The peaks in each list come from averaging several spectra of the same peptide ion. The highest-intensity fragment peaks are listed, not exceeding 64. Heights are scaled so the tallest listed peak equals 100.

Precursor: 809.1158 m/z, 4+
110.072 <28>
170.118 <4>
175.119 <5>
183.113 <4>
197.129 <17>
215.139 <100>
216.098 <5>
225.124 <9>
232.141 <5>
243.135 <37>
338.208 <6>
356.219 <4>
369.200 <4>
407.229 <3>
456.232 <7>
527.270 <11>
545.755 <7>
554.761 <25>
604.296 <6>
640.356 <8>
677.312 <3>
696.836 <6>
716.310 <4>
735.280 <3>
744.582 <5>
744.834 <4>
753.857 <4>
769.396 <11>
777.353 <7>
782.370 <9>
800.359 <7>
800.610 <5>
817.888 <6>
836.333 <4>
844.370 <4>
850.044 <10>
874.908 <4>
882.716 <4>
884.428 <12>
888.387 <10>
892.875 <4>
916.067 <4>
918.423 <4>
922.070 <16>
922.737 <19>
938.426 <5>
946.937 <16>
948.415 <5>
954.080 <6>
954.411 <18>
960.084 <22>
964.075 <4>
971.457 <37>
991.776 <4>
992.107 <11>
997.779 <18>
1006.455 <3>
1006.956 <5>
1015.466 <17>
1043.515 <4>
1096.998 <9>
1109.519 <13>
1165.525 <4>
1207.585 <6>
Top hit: EILNTDSMHYHGSNAGNGGAVHSDEIASHGR
Match confidence: 0.99
PTMs: none; Chemical formula: C132H201N45O49S; Calculated monoisotopic mass: 3232.4340 Da; Stretches of unproven order: E1-I2, S7-M8, G18-A20
Fragment ions: imm H (110.072); y1 (175.119); a2 (215.139); int. NT (216.098); b2-H2O (225.124); y2 (232.141); b2 (243.135); b3-H2O (338.208); b3 (356.219); y3 (369.200); y4 (456.232); y5 (527.270); y10-H2O++ (545.755); y10++ (554.761); y11++ (604.296); y6 (640.356); y21+++ (677.312); y14++ (696.836); y15++ (753.857); y7 (769.396); y23+++ (777.353); y16++ (782.370); y17++ (817.888); y25+++ (850.044); y18++ (874.908); y8 (884.428); y26+++ (888.387); y19++ (918.423); y27+++ (922.070); y20-NH3++ (938.426); y20++ (946.937); y28+++ (960.084); y9 (971.457); y29+++ (997.779); y21-H2O++ (1006.455); y21-NH3++ (1006.956); y21++ (1015.466); y22++ (1096.998); y23++ (1165.525); y11 (1207.585)

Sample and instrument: The sample was obtained from Escherichia coli. Fragment ions were generated by HCD.